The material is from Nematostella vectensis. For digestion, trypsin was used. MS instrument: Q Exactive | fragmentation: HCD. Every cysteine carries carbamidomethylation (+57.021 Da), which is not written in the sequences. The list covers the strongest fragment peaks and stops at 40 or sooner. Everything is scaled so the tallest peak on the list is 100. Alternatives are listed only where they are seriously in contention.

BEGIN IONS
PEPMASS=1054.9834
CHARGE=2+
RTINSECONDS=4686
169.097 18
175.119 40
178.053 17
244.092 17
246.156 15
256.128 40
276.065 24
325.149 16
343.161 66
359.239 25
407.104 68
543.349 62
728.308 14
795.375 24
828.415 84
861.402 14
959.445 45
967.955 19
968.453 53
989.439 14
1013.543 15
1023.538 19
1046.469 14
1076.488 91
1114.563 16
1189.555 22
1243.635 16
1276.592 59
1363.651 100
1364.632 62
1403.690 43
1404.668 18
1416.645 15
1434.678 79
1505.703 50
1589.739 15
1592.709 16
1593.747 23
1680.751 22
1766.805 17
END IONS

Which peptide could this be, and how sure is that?
1. SSPASSSAASSLSQEEEDLAR [almost certain]

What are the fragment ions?
| m/z | ion |
|---|---|
| 169.097 | int. PA |
| 175.119 | y1 |
| 246.156 | y2 |
| 256.128 | int. SPA |
| 325.149 | b4-H2O |
| 343.161 | b4 |
| 359.239 | y3 |
| 728.308 | b9-H2O |
| 861.402 | y7 |
| 959.445 | y19-NH3^2+ |
| 967.955 | y19^2+ |
| 989.439 | y8 |
| 1046.469 | parent-NH3^2+ |
| 1076.488 | y9 |
| 1189.555 | y10 |
| 1276.592 | y11 |
| 1363.651 | y12 |
| 1416.645 | y13-H2O |
| 1434.678 | y13 |
| 1505.703 | y14 |
| 1592.709 | y15 |
| 1766.805 | y17 |